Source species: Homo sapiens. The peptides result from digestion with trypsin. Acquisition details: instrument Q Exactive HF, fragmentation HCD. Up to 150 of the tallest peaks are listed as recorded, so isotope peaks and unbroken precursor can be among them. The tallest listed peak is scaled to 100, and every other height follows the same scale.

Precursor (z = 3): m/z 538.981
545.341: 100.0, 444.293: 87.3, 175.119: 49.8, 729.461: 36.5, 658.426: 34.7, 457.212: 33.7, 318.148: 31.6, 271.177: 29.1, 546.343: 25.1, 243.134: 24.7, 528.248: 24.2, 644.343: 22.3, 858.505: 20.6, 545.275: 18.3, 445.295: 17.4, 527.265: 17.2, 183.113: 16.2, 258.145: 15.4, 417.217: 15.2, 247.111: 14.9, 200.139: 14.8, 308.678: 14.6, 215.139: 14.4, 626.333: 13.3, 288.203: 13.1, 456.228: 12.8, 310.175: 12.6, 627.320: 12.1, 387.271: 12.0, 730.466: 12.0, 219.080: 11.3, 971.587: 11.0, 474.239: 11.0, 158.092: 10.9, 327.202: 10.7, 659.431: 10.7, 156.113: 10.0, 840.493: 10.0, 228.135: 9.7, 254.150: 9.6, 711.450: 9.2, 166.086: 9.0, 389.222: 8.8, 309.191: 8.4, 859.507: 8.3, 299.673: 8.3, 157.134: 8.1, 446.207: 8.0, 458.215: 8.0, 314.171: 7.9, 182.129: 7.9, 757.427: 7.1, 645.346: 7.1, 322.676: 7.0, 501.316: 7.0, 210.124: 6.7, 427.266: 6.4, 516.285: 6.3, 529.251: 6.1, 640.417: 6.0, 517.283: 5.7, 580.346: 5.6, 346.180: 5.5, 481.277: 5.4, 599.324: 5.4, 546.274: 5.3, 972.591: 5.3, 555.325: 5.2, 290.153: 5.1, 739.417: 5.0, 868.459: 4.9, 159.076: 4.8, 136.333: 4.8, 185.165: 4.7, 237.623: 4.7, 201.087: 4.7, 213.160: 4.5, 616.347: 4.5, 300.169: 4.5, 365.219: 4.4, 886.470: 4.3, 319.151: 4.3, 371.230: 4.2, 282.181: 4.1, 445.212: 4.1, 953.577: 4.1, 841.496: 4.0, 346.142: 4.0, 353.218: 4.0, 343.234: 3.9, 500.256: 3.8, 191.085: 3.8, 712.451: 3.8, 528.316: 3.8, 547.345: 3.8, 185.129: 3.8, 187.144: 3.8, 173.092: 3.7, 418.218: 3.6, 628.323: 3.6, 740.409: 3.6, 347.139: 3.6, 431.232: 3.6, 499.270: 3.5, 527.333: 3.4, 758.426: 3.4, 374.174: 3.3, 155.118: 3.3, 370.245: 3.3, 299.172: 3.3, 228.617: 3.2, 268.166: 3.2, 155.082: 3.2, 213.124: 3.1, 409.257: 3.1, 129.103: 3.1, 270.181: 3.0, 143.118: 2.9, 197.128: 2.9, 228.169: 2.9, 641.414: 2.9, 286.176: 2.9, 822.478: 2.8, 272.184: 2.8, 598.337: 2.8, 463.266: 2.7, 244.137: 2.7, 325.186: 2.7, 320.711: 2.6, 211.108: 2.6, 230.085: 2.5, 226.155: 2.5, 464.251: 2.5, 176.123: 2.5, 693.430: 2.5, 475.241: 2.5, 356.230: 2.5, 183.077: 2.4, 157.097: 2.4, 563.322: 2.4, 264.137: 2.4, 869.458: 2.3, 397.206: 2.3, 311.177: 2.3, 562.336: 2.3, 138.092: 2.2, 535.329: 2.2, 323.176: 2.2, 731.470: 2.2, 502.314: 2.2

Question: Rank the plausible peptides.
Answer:
- QVVM(+15.99)AVLEALTGVLR (99%)

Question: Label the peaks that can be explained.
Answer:
internal GV-28: 129.103
internal GV: 157.097
internal AL-28: 157.134
y1-17: 158.092
internal TG: 159.076
internal EA-28: 173.092
y1: 175.119
y1 iso1: 176.123
internal EA-18: 183.077
internal AL: 185.129
internal VL-28: 185.165
internal LT-28: 187.144
internal M(+15.99)A-28: 191.085
internal LT-18: 197.128
a2: 200.139
internal EA: 201.087
b2-18: 210.124
b2-17: 211.108
internal VL: 213.160
internal LT: 215.139
internal M(+15.99)A: 219.080
b2: 228.135
internal LE: 243.134
internal LE iso1: 244.137
internal VM(+15.99): 247.111
internal TGV: 258.145
internal ALT-18: 268.166
internal GVL: 270.181
y2-17: 271.177
internal ALT: 286.176
y2: 288.203
b3-18: 309.191
b3-17: 310.175
b3-17 iso1: 311.177
internal LEA: 314.171
internal VM(+15.99)A: 318.148
internal VM(+15.99)A iso1: 319.151
y6-18(2+): 320.711
b3: 327.202
internal VVM(+15.99): 346.180
y7-18(2+): 356.230
y3-17: 370.245
internal LTGV: 371.230
y3: 387.271
internal VVM(+15.99)A: 417.217
internal VVM(+15.99)A iso1: 418.218
y4-17: 427.266
internal M(+15.99)AVL: 431.232
y4: 444.293
y4 iso1: 445.295
b4-18: 456.228
b4-17: 457.212
b4-17 iso1: 458.215
b4: 474.239
b4 iso1: 475.241
b5-64: 481.277
a5: 517.283
b5-18: 527.265
y5-18: 527.333
b5-17: 528.248
y5-17: 528.316
b5-17 iso1: 529.251
b5: 545.275
y5: 545.341
b5 iso1: 546.274
y5 iso1: 546.343
y5 iso2: 547.345
b6-64: 580.346
a6: 616.347
b6-18: 626.333
b6-17: 627.320
b6-17 iso1: 628.323
y6-18: 640.417
y6-18 iso1: 641.414
b6: 644.343
b6 iso1: 645.346
y6: 658.426
y6 iso1: 659.431
b7-64: 693.430
y7-18: 711.450
y7-18 iso1: 712.451
y7: 729.461
y7 iso1: 730.466
y7 iso2: 731.470
b7-18: 739.417
b7: 757.427
b7 iso1: 758.426
b8-64: 822.478
y8-18: 840.493
y8-18 iso1: 841.496
y8: 858.505
y8 iso1: 859.507
b8-18: 868.459
b8-18 iso1: 869.458
b8: 886.470
y9-18: 953.577
y9: 971.587
y9 iso1: 972.591

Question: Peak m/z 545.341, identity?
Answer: The peak at m/z 545.341 belongs to y5, i.e. the last 5 residues (TGVLR), charge 1+.

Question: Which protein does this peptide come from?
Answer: Importin-4 (IPO4, Q8TEX9), residues 766 to 780.

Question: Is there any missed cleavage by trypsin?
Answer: No missed cleavages.